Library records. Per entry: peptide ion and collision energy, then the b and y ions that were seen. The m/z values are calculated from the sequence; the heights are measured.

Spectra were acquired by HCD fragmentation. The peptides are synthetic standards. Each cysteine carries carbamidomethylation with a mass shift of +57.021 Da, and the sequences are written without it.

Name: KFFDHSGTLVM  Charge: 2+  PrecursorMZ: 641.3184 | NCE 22
<peaks>
{150.058, 5} y1
{249.127, 10} y2
{276.171, 1} b2
{362.211, 1} y3
{423.239, 1} b3
{460.717, 3} b8^2+
{517.259, 36} b9^2+
{538.266, 2} b4
{566.793, 100} b10^2+
{607.312, 1} y6
{675.325, 3} b5
{744.371, 2} y7
{762.357, 2} b6
{819.378, 1} b7
{859.398, 1} y8
{920.426, 3} b8
{1006.466, 3} y9
{1033.510, 16} b9
{1132.579, 6} b10
{1153.535, 6} y10
</peaks>

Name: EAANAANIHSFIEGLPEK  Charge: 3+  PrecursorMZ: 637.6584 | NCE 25
<peaks>
{147.113, 4} y1
{201.087, 17} b2
{272.124, 5} b3
{276.155, 1} y2
{336.682, 1} y6^2+
{373.208, 31} y3
{386.167, 2} b4
{393.224, 3} y7^2+
{457.204, 3} b5
{466.758, 1} y8^2+
{486.292, 2} y4
{528.241, 1} b6
{543.314, 15} y5
{563.767, 1} b11^2+
{578.803, 20} y10^2+
{620.309, 2} b12^2+
{635.346, 13} y11^2+
{672.356, 19} y6
{692.367, 48} y12^2+
{727.886, 100} y13^2+
{763.404, 78} y14^2+
{769.884, 1} b15^2+
{785.440, 9} y7
{820.426, 48} y15^2+
{855.944, 45} y16^2+
{882.931, 1} b17^2+
{891.463, 4} y17^2+
{932.509, 4} y8
{1019.541, 14} y9
{1156.600, 8} y10
{1269.684, 1} y11
{1383.727, 1} y12
</peaks>

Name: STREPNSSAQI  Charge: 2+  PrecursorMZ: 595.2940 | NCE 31
<peaks>
{132.102, 12} y1
{189.087, 4} b2
{260.160, 21} y2
{331.198, 6} y3
{343.167, 8} b6^2+
{345.188, 12} b3
{386.683, 9} b7^2+
{430.199, 19} b8^2+
{465.717, 17} b9^2+
{474.231, 29} b4
{529.747, 11} b10^2+
{685.326, 28} b6
{772.358, 33} b7
{859.390, 53} b8
{930.428, 100} b9
{1058.486, 29} b10
</peaks>